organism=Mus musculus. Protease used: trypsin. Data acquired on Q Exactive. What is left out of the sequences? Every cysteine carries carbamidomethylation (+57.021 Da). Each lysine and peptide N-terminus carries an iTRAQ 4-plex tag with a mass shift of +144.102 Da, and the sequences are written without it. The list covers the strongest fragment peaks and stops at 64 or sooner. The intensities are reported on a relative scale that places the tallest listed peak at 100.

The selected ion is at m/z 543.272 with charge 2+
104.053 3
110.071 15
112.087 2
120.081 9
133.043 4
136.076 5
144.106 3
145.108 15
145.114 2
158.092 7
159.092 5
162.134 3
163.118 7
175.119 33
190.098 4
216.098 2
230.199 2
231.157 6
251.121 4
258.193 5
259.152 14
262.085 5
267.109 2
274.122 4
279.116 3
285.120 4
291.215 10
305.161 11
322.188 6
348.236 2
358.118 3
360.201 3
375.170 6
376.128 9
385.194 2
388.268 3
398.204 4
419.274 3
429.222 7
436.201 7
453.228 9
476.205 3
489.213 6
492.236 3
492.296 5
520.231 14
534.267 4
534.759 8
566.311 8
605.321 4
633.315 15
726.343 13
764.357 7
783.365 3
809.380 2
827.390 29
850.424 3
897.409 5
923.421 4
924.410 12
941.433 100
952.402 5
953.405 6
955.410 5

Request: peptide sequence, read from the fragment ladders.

Neutral mass 1084.529 Da (precursor m/z 543.272, 2+).

y-ion ladder, read starting at the C-terminus, from H2O plus a proton (19.018):
y1 175.119: +156.101 = R
y2 322.188: +147.069 = F
y3 453.228: +131.040 = M
y4 566.311: +113.083 = L/I
y5 726.343: +160.032 = C(+57.02)
y6 827.390: +101.047 = T
MH+ exceeds the last y ion by 258.15, corresponding to N with the terminal +144.10

We read the b series from the N-terminus, starting from a proton (1.007):
b1 259.152: +258.145 = N with the terminal +144.10
b2 360.201: +101.049 = T
b3 520.231: +160.030 = C(+57.02)
b4 633.315: +113.084 = L/I
b5 764.357: +131.042 = M
From the final b ion to the full peptide (MH+, water subtracted): 303.17 = possibly F + R

NTCIMFR matches; calculated mass 1084.528 Da. Caveat: nothing in these steps tells L from I.

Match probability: 99%
Fragment ions: 175.119 [y1+], 827.390 [y6+], 145.108 [whole tag], 633.315 [b4+], 520.231 [b3+], 259.152 [b1+], 726.343 [y5+], 305.161 [y2-NH3+], 120.081 [imm F], 453.228 [y3+], 534.759 [precursor-NH3++], 566.311 [y4+], 436.201 [y3-NH3+], 158.092 [y1-NH3+], 764.357 [b5+], 322.188 [y2+], 231.157 [a1+], 375.170 [internal-TCI], 262.085 [internal-TC], 133.043 [imm C(cam)], 251.121 [internal-MF-CO], 605.321 [a4+], 534.267 [precursor-H2O++], 274.122 [internal-CI], 492.236 [a3+], 360.201 [b2+], 104.053 [imm M], 279.116 [internal-MF], 112.087 [imm R-NH3], 809.380 [y6-H2O+]